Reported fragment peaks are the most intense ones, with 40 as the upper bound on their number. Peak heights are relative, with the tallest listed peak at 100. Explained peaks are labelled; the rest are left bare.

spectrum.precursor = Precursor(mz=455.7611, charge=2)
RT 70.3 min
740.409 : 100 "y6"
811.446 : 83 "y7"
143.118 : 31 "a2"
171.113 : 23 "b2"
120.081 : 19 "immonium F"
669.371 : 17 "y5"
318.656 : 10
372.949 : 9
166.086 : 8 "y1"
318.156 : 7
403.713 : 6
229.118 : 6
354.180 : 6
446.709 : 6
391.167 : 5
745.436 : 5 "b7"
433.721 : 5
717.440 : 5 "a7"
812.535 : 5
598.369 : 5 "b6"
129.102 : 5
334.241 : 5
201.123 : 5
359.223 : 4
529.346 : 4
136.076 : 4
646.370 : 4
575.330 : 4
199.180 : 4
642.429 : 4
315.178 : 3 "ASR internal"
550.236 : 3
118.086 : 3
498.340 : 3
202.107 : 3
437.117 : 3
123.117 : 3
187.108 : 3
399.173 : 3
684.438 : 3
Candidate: VAASRLFF
Reliability: 99%
Close rivals: none found
Mods: none; Precursor mass error: +0.4 ppm; Intensity explained: 69%; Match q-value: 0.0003; Protein: Y+L amino acid transporter 1 (SLC7A7, Q9UM01); Taxon: Homo sapiens; Stretches of unproven order: S4-L6

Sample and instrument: The sample is from Homo sapiens. Experimental condition: extract: HLA-I bound peptides (immunoprecipitation). Digestion protocol: none (no protease). Acquisition details: instrument Orbitrap Fusion Lumos, fragmentation HCD.